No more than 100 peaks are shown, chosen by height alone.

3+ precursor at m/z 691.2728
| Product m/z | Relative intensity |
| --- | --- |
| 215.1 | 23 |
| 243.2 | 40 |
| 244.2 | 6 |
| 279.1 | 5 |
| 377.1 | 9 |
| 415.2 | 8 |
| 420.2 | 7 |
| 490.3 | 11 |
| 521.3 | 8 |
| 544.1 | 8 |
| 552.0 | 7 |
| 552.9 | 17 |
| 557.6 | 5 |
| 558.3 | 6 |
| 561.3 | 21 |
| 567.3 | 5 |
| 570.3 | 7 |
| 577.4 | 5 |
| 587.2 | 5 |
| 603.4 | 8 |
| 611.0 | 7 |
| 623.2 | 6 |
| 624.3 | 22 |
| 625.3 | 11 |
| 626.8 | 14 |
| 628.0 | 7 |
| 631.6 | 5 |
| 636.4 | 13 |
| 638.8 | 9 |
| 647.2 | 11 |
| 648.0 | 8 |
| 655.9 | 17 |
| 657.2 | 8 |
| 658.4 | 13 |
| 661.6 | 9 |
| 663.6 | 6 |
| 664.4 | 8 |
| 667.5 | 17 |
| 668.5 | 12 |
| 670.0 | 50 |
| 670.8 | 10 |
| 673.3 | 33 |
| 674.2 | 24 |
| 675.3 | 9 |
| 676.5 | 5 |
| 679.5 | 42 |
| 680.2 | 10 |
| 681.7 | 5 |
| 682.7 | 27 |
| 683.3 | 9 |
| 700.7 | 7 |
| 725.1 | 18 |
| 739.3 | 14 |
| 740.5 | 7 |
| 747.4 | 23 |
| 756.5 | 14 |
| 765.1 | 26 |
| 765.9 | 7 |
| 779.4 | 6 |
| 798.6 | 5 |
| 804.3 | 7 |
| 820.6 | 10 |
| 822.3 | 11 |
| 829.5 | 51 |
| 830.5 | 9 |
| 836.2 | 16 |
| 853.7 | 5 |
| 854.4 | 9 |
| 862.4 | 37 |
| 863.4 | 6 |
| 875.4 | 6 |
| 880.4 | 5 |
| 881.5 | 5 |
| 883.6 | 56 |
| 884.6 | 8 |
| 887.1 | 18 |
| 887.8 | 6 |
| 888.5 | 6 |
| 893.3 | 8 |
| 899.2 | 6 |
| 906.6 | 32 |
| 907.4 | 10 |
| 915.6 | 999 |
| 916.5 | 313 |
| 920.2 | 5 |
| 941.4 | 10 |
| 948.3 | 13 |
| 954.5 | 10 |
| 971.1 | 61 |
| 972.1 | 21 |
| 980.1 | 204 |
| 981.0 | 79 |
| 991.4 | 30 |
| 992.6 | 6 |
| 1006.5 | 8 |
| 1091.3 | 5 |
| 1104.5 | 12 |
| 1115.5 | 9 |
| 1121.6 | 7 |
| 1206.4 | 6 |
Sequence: IEGDEEM(+15.99)HC(+71.04)SDDGFWSK
ID confidence: 70%
Also possible: -
What each peak is: 624.3 y5, 765.1 y12²⁺, 829.5 y13²⁺, 915.6 y15²⁺, 980.1 y16²⁺, 243.2 b2, 673.3 b6, 971.1 y16-H2O²⁺, 215.1 a2, 625.3 y5 M+1

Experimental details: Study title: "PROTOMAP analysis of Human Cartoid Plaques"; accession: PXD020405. This one is from Homo sapiens. The proteins underwent trypsin digestion. Peptide fragmentation: CID. Fragment masses are of low resolution, good to about 0.5 m/z.